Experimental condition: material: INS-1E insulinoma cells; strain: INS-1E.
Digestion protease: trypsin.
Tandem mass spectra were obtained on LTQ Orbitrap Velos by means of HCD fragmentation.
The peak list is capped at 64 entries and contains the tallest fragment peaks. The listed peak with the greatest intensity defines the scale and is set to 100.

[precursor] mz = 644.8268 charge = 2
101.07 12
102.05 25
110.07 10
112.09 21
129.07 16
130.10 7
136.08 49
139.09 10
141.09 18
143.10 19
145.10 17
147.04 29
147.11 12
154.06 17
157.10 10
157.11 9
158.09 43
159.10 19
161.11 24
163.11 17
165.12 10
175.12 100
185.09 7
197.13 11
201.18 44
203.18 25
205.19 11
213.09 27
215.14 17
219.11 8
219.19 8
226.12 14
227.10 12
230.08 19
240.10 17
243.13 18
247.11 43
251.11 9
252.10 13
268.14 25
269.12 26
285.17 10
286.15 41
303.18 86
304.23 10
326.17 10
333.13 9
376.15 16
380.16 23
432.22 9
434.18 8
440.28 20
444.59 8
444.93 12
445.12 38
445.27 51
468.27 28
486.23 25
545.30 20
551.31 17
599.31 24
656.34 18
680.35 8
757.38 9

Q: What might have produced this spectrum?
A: {"[+304.2054]-YM[+15.9949]ELEQR": 0.99}

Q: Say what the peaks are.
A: 175.12 is y(1), 303.18 is y(2), 432.22 is y(3), 545.30 is y(4), 468.27 is b(1), 157.11 is y(1)-H2O, 158.09 is y(1)-NH3, 285.17 is y(2)-H2O, 286.15 is y(2)-NH3, 656.34 is y(5)-H2O, 757.38 is y(6)-CH4SO, 551.31 is b(2)-CH4SO, 680.35 is b(3)-CH4SO, 440.28 is a(1), 101.07 is Q immonium, 102.05 is E immonium, 112.09 is R-NH3 immonium, 136.08 is Y immonium